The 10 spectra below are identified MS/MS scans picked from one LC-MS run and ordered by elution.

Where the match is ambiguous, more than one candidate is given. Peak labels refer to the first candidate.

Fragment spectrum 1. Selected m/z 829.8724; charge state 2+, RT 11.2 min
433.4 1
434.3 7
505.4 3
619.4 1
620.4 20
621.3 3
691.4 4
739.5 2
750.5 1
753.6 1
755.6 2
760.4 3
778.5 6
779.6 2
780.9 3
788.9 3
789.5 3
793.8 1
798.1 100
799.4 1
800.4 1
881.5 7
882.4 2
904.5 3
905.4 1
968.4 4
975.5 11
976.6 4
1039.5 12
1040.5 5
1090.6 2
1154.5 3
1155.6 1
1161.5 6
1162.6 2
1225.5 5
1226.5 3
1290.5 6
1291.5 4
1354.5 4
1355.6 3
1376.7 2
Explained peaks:
434.3  b_1
505.4  b_2
620.4  b_3
621.3  b_3 iso1
691.4  b_4
760.4  b_5-H2O
778.5  b_5
779.6  b_5 iso1
881.5  y_8
882.4  y_8 iso1
968.4  y_9
1039.5  y_10
1040.5  y_10 iso1
1154.5  y_11
1155.6  y_11 iso1
1225.5  y_12
1226.5  y_12 iso1
Best candidate: [+304.2054]-EADASPSSAGM[+15.9949]C[+57.0215]R, 0.90
Modified residues: an iTRAQ 8-plex tag on the N-terminus, oxidation on M11 and carbamidomethylation on C12
Chemical formula: C57[13C]7H107N20[15N]O26S2
Theoretical neutral mass: 1657.7343 Da
Error: -2.4 ppm
Cleavages seen: 5 of 12
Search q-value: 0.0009

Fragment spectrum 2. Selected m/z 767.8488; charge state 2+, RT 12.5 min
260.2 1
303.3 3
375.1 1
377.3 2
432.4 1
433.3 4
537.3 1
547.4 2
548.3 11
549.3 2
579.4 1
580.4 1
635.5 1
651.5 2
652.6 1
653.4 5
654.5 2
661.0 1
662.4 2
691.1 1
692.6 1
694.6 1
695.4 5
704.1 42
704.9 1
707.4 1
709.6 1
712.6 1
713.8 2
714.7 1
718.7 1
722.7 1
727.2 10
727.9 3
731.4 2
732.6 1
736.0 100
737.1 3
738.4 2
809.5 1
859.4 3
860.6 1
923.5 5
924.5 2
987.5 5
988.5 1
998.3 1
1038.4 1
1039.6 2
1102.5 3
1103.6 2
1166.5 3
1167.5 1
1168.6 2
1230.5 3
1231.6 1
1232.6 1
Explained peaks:
303.3  y_2
433.3  b_1
548.3  b_2
549.3  b_2 iso1
695.4  b_3
987.5  y_7
988.5  y_7 iso1
1102.5  y_8
Best candidate: [+304.2054]-QDFNM[+15.9949]M[+15.9949]EQR, 0.90
Modified residues: an iTRAQ 8-plex tag on the N-terminus, oxidation on M5 and oxidation on M6
Chemical formula: C55[13C]7H99N18[15N]O22S2
Theoretical neutral mass: 1533.6859 Da
Error: -1.8 ppm
Cleavages seen: 4 of 8
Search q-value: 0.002

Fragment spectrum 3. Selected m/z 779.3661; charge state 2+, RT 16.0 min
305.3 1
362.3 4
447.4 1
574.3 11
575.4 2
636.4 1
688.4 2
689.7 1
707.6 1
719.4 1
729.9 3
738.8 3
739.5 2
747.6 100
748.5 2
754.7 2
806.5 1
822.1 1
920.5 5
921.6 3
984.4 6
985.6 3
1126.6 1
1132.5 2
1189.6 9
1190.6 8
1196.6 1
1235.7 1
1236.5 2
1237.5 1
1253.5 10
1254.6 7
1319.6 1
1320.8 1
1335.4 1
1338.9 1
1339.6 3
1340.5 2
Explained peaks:
362.3  b_1
574.3  b_3
575.4  b_3 iso1
747.6  a_5
984.4  y_9
985.6  y_9 iso1
1254.6  b_10
Best candidate: [+304.2054]-GPDNSM[+15.9949]GFGAER, 0.90
Modified residues: an iTRAQ 8-plex tag on the N-terminus and oxidation on M6
Chemical formula: C57[13C]7H100N19[15N]O23S
Theoretical neutral mass: 1556.7196 Da
Error: -1.3 ppm
Cleavages seen: 3 of 11
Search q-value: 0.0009

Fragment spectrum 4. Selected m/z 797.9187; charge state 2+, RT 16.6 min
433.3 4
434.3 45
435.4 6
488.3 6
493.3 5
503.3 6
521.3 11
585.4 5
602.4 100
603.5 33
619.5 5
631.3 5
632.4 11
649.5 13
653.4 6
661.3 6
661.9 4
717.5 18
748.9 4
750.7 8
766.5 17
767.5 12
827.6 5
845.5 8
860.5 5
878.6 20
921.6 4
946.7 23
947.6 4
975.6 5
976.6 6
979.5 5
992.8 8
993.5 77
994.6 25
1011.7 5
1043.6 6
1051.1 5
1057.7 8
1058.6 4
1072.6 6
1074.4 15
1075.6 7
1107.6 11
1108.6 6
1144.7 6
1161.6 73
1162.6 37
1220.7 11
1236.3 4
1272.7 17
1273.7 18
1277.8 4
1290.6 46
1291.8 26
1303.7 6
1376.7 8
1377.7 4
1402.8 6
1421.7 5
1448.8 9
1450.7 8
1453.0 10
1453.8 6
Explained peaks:
434.3  b_1
435.4  b_1 iso1
488.3  y_4
493.3  a_2
503.3  b_2-H2O
521.3  b_2
585.4  y_5-NH3
602.4  y_5
603.5  y_5 iso1
631.3  b_3-H2O
632.4  b_3-NH3
649.5  b_3
717.5  y_6
827.6  y_7-H2O
845.5  y_7
860.5  b_5-H2O
878.6  b_5
946.7  y_8
947.6  y_8 iso1
975.6  b_6-H2O
976.6  b_6-NH3
993.5  b_6
994.6  b_6 iso1
1057.7  y_9-NH3
1058.6  y_9-NH3 iso1
1107.6  b_7
1108.6  b_7 iso1
1144.7  y_10-NH3
1161.6  y_10
1162.6  y_10 iso1
1220.7  b_8
1303.7  b_9-H2O
1402.8  b_10-H2O
Best candidate: [+304.2054]-ESQTQDNITVR, 0.99
Modified residues: an iTRAQ 8-plex tag on the N-terminus
Chemical formula: C58[13C]7H111N20[15N]O25
Theoretical neutral mass: 1593.8265 Da
Error: -2.3 ppm
Cleavages seen: 8 of 10
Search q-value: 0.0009

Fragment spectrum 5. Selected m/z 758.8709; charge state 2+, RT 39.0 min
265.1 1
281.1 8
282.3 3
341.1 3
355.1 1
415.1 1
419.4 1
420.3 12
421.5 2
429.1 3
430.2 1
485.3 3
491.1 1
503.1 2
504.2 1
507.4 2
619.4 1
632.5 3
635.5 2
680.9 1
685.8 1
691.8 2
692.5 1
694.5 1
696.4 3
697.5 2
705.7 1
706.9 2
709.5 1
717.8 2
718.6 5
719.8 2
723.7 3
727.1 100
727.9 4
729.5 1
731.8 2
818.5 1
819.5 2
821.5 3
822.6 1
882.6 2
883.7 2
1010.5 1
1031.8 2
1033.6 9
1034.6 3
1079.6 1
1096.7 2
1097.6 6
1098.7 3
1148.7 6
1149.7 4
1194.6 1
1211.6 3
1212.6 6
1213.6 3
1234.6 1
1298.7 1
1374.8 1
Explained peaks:
420.3  b_1
421.5  b_1 iso1
507.4  b_2
696.4  y_5
821.5  b_5
822.6  b_5 iso1
1097.6  y_9
1098.7  y_9 iso1
1211.6  b_8-H2O
1212.6  b_8-NH3
1213.6  b_8-NH3 iso1
Best candidate: [+304.2054]-DSQGENM[+15.9949]FLR, 0.90
Modified residues: an iTRAQ 8-plex tag on the N-terminus and oxidation on M7
Chemical formula: C56[13C]7H101N18[15N]O22S
Theoretical neutral mass: 1515.7294 Da
Error: -1.4 ppm
Cleavages seen: 3 of 9
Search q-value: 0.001

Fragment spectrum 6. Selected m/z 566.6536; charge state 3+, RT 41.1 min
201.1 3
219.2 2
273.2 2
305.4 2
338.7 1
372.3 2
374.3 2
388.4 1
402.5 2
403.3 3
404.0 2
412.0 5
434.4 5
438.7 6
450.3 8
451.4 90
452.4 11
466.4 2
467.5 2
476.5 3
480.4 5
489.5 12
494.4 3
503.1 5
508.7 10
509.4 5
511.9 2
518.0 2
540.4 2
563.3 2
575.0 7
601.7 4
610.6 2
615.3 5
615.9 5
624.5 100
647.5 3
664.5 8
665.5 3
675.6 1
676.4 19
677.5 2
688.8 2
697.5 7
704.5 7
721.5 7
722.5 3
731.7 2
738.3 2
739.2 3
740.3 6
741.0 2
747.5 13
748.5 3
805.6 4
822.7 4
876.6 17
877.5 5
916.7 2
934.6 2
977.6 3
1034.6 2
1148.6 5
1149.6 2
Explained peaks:
412.0  y_5^2
438.7  b_5^2
451.4  y_1
452.4  y_1 iso1
476.5  y_6^2
480.4  b_6-H2O^2
489.5  b_6^2
508.7  b_7-H2O^2
563.3  b_2
575.0  b_8^2
624.5  b_9^2
647.5  y_3-NH3
664.5  y_3
665.5  y_3 iso1
676.4  b_3
677.5  b_3 iso1
704.5  y_4-NH3
721.5  y_4
722.5  y_4 iso1
747.5  b_4
748.5  b_4 iso1
805.6  y_5-NH3
822.7  y_5
876.6  b_5
877.5  b_5 iso1
977.6  b_6
1034.6  b_7
1148.6  b_8
1149.6  b_8 iso1
Best candidate: [+304.2054]-EEIAETGNVK[+304.2054], 0.99
Modified residues: an iTRAQ 8-plex tag on the N-terminus and an iTRAQ 8-plex tag on K10
Chemical formula: C59[13C]14H124N18[15N]2O25
Theoretical neutral mass: 1696.9457 Da
Error: -4.0 ppm
Cleavages seen: 8 of 9
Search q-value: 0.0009

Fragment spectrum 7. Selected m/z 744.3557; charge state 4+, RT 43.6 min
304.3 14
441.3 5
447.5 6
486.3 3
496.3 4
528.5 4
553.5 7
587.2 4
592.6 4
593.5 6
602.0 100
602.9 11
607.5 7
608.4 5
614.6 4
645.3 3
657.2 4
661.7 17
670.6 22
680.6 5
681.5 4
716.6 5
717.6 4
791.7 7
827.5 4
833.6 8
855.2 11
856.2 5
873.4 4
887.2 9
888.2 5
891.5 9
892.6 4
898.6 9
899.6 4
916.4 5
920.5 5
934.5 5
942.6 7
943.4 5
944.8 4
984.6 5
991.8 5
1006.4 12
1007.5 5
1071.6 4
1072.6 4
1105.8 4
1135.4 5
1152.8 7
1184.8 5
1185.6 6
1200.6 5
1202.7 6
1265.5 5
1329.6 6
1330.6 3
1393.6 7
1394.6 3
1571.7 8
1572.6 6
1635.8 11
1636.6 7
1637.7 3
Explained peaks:
304.3  y_2^2
486.3  b_4
496.3  y_6^2
553.5  y_7^2
602.0  y_8^2
607.5  y_2
670.6  y_9^2
833.6  y_4
873.4  b_7-H2O
887.2  b_14^2
891.5  b_7
892.6  b_7 iso1
991.8  y_6
1006.4  b_8
1007.5  b_8 iso1
1071.6  b_18^2
1105.8  y_7
1135.4  b_9
1202.7  y_8
1393.6  b_11
1394.6  b_11 iso1
1635.8  b_13
1636.6  b_13 iso1
Best candidate: [+42.0106]-SSLREEM[+15.9949]DEEELEHPNASPEK[+304.2054]R, 0.99
Modified residues: acetylation on the N-terminus, oxidation on M7 and an iTRAQ 8-plex tag on K21
Chemical formula: C115[13C]7H196N35[15N]O48S
Theoretical neutral mass: 2973.3929 Da
Error: +0.3 ppm
Cleavages seen: 11 of 21
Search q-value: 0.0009

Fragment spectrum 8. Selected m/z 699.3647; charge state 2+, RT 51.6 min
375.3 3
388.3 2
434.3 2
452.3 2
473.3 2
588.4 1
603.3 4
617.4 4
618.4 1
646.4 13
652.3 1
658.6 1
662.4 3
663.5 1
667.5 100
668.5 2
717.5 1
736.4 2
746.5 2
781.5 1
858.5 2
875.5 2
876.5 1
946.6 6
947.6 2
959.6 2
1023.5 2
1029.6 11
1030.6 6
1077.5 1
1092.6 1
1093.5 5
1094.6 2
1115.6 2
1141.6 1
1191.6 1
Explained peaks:
375.3  y_3
452.3  b_1
617.4  y_5
618.4  y_5 iso1
746.5  y_6
858.5  y_7-NH3
875.5  y_7
946.6  y_8
947.6  y_8 iso1
1023.5  b_6
1092.6  b_7-H2O
1093.5  b_7-NH3
1094.6  b_7-NH3 iso1
Best candidate: [+304.2054]-M[+15.9949]AEELESLR, 0.90
Modified residues: an iTRAQ 8-plex tag on the N-terminus and oxidation on M1
Chemical formula: C51[13C]7H100N15[15N]O21S
Theoretical neutral mass: 1396.7175 Da
Error: -1.9 ppm
Cleavages seen: 5 of 8
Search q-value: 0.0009

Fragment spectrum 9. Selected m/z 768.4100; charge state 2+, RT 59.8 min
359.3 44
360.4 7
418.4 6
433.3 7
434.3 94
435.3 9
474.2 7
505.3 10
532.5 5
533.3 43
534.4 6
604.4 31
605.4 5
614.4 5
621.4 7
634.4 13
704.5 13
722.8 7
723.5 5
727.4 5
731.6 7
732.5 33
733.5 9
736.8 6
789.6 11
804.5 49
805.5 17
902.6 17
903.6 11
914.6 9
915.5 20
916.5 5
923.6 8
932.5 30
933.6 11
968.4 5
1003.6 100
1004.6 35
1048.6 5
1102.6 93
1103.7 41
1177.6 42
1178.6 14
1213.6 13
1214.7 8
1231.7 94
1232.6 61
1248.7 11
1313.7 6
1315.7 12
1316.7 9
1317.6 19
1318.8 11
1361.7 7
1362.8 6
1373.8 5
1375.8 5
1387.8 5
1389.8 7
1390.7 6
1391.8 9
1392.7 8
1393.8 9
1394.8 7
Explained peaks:
359.3  y_3
360.4  y_3 iso1
434.3  b_1
435.3  b_1 iso1
474.2  y_4
505.3  a_2
533.3  b_2
534.4  b_2 iso1
604.4  b_3
605.4  b_3 iso1
634.4  y_5
704.5  a_4
732.5  b_4
733.5  b_4 iso1
789.6  b_5
804.5  y_7
805.5  y_7 iso1
902.6  b_6
903.6  b_6 iso1
915.5  y_8-NH3
916.5  y_8-NH3 iso1
932.5  y_8
933.6  y_8 iso1
1003.6  y_9
1004.6  y_9 iso1
1102.6  y_10
1103.7  y_10 iso1
1177.6  b_8
1178.6  b_8 iso1
1231.7  b_9-NH3
1232.6  b_9-NH3 iso1
1248.7  b_9
1361.7  b_10
1362.8  b_10 iso1
Best candidate: [+304.2054]-EVAQGLC[+57.0215]DAIR, 0.99
Modified residues: an iTRAQ 8-plex tag on the N-terminus and carbamidomethylation on C7
Chemical formula: C57[13C]7H110N19[15N]O21S
Theoretical neutral mass: 1534.8080 Da
Error: -1.7 ppm
Cleavages seen: 10 of 10
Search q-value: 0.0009

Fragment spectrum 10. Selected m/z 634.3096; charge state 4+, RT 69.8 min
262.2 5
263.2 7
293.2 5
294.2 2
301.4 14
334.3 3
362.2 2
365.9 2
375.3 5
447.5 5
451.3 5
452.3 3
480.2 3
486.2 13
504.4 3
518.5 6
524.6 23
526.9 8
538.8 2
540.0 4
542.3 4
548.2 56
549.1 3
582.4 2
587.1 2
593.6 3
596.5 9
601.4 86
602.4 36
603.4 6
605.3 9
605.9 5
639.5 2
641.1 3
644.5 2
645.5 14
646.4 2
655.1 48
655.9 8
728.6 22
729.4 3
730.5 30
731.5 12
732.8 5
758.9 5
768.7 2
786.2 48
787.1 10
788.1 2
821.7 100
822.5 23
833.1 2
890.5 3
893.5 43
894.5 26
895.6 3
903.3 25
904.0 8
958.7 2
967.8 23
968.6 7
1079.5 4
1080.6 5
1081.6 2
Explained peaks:
262.2  y_2
301.4  y_5^2
375.3  y_3
447.5  y_7^2
504.4  y_4
601.4  y_5
602.4  y_5 iso1
655.1  b_9^2
728.6  b_10^2
730.5  y_6
731.5  y_6 iso1
786.2  b_11^2
821.7  b_12^2
893.5  y_7
894.5  y_7 iso1
903.3  b_13^2
967.8  b_14^2
1079.5  y_9
1080.6  b_16^2
Best candidate: [+304.2054]-FFDHSGTLVM[+15.9949]DAYEPEISR, 0.99
Modified residues: an iTRAQ 8-plex tag on the N-terminus and oxidation on M10
Chemical formula: C106[13C]7H168N27[15N]O36S
Theoretical neutral mass: 2533.2102 Da
Error: -0.4 ppm
Cleavages seen: 9 of 18
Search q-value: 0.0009

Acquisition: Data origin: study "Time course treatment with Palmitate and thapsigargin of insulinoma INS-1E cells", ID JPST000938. Organism(s): Rattus rattus. The sample: material: INS-1E insulinoma cells; strain: INS-1E. The proteins had been digested by trypsin. Instrument = LTQ Orbitrap Velos; fragmentation = CID. Fragment m/z values are accurate only to about 0.5.